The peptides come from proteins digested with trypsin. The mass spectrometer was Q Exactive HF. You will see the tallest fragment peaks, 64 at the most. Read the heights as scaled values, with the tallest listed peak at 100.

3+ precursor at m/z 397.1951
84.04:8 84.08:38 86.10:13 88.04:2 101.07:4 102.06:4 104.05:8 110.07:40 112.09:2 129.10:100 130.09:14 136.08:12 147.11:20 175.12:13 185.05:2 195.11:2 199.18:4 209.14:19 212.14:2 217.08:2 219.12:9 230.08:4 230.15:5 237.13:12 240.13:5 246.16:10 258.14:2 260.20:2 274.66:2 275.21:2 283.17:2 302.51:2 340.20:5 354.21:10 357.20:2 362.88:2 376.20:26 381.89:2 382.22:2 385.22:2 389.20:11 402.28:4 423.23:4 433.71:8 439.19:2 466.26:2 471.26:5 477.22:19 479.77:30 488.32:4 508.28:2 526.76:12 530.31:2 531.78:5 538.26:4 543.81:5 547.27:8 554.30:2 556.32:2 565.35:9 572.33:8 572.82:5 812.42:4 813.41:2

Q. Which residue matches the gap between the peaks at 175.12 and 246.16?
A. The spacing comes out at 71.04. That corresponds to alanine (A), residue mass 71.04.

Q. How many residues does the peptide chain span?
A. Number of residues: 10.

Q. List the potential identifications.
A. HVSN(+0.98)GRYEAR
Probability correct: 99%

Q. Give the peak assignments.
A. {"175.12": "y1", "246.16": "y2", "538.26": "y4", "376.20": "y6++", "433.71": "y7++", "477.22": "y8++", "526.76": "y9++", "237.13": "b2", "439.19": "b4", "209.14": "a2", "84.04": "imm(E-H2O)", "102.06": "imm(E)", "110.07": "imm(H)", "112.09": "imm(R-NH3)", "136.08": "imm(Y)"}

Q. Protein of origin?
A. Dolichyl-diphosphooligosaccharide--protein glycosyltransferase 48 kDa subunit (100115033, A0A7M7G9I4), residues 346 to 355.

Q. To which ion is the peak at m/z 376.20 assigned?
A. m/z 376.20: y6++, the last 6 residues (GRYEAR), charge 2+.

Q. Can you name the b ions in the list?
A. b2 and b4.

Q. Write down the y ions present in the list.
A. y1, y2, y4, y6, y7, y8 and y9.